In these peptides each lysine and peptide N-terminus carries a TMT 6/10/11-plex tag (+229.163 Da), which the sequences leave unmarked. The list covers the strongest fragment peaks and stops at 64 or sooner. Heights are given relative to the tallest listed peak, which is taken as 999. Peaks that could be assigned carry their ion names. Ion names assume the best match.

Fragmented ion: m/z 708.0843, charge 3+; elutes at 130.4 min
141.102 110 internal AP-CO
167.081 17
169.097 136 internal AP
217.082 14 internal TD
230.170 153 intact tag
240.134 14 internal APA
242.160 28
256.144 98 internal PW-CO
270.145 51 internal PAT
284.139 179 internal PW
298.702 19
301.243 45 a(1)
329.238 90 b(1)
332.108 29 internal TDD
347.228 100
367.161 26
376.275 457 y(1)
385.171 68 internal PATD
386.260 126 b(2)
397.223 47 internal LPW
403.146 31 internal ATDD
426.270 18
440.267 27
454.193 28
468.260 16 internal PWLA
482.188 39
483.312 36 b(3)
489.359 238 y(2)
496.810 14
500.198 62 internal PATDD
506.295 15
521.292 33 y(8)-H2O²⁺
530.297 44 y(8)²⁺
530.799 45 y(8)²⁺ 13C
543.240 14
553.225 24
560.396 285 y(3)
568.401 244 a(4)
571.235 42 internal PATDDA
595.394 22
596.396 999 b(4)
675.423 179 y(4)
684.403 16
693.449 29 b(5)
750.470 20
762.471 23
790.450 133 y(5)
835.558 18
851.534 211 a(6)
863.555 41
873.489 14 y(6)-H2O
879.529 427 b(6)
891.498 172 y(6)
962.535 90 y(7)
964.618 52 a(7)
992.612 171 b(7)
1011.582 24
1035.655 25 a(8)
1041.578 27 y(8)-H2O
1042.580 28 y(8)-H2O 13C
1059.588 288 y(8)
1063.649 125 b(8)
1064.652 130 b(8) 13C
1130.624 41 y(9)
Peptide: VGPLPWLAPATDDAIK
Match probability: 99%
Modifications: only the fixed ones | Chemical formula: C94[13C]8H162N20[15N]2O26 | Calculated monoisotopic mass: 2121.2240 Da | Mass error: +3.3 ppm | Explained intensity: 92% | Backbone bonds with an ion: 15 of 15 | Protein match: Ferrochelatase, mitochondrial (FeCh, Q9V9S8)

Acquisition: Species of origin: Drosophila melanogaster. Conditions of this sample: run type: fraction series; strain: w1118; material: thorax (skeletal muscle), male; mixed conditions: age 1 week and 8 weeks; fraction: 10. Digestion of the proteins employed trypsin. The spectra come from Orbitrap Fusion, and fragmentation was by HCD.